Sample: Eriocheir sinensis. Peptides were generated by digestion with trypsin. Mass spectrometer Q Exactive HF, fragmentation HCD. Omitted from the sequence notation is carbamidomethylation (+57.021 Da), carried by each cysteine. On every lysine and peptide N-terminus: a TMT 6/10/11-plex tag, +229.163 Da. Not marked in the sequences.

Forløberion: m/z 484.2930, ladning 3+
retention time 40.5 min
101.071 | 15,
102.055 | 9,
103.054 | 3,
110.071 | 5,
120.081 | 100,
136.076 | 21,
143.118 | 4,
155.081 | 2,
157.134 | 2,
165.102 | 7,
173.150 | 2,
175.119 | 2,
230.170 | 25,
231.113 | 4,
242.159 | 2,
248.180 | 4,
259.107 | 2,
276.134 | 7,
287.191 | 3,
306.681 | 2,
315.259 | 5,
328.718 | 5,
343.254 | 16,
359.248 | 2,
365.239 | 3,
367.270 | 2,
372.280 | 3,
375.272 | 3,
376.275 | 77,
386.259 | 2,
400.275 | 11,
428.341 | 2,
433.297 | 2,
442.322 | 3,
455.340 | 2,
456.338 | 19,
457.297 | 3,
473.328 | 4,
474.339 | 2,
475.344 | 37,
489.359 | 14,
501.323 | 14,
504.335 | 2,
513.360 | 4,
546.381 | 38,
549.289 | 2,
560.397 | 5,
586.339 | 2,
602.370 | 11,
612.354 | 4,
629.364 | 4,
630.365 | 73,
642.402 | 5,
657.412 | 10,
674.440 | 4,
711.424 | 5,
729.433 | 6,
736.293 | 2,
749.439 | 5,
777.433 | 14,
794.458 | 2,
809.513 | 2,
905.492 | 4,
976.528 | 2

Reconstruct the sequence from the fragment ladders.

Since the precursor at m/z 484.2930 has charge 3+, its neutral mass is 1449.857 Da.

y fragments, read from the C-terminus, starting with one water and one proton (19.018):
y1 376.275: +357.257 = K(+229.16)
y2 475.344: +99.069 = V
y3 546.381: +71.037 = A
y4 674.440: +128.059 = Q
Gap between the last y ion and the whole peptide (MH+): 776.42 = a stretch that the mass alone does not identify

From a start of one proton (1.007), the b ions read from the N-terminal end:
b1 287.191: +286.184 = G with the terminal +229.16
b2 400.275: +113.084 = L/I
b3 501.323: +101.048 = T
b4 630.365: +129.042 = E
b5 777.433: +147.068 = F
b6 905.492: +128.059 = Q
b7 976.528: +71.036 = A
Delta mass, final b ion to full peptide (MH+ minus water): 456.33 = a gap, perhaps K(+229.16) + V

Calculated mass 1449.860 Da; matched peptide GLTEFQAVK. Caveat: nothing in these steps tells L from I.

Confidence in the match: near certain
Assignments: 101.071 immonium Q; 102.055 immonium E; 120.081 immonium F; 230.170 tag ion; 276.134 int. FQ; 287.191 b1; 359.248 y1-NH3; 372.280 a2; 376.275 y1; 400.275 b2; 473.328 a3; 475.344 y2; 501.323 b3; 546.381 y3; 602.370 a4; 612.354 b4-H2O; 630.365 b4; 657.412 y4-NH3; 674.440 y4; 749.439 a5; 777.433 b5; 905.492 b6; 976.528 b7